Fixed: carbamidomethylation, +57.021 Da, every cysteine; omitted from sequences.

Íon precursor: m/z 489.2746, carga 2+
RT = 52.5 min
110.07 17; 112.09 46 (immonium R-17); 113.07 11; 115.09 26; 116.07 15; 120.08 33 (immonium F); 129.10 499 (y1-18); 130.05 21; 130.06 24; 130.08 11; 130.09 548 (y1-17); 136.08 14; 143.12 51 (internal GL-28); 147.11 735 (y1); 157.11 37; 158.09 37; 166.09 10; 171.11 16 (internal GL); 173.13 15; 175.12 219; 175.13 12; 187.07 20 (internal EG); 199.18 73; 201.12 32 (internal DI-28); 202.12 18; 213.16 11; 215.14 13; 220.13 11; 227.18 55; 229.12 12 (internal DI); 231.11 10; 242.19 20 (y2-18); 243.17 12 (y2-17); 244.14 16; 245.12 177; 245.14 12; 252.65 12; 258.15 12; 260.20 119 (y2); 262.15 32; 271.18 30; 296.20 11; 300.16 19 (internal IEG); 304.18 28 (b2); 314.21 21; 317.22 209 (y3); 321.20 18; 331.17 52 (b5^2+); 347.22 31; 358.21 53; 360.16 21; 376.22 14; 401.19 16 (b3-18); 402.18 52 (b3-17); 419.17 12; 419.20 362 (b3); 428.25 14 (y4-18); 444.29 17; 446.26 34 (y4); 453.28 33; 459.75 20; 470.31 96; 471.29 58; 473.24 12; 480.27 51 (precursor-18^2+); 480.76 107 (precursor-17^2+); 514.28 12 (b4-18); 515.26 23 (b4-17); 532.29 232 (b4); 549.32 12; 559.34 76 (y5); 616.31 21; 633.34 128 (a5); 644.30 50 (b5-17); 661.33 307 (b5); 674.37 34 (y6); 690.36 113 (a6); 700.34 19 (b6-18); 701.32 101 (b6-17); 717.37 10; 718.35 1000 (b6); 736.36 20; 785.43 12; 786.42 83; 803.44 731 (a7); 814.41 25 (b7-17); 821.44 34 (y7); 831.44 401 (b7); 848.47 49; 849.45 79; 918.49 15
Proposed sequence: RFDIEGLK
Posterior probability: 99%
PTMs: none
Error: +0.5 ppm
Matched intensity: 79%
Protein match: Isoleucine--tRNA ligase (ileS, A0A857DG91)
Taxon: Dehalobacter restrictus
Stretches of unproven order: none

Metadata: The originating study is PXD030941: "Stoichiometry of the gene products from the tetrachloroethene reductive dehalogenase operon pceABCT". Material from Dehalobacter restrictus was analysed. Protein cleavage by trypsin. Spectra were acquired by HCD fragmentation; the instrument was Orbitrap Exploris 480.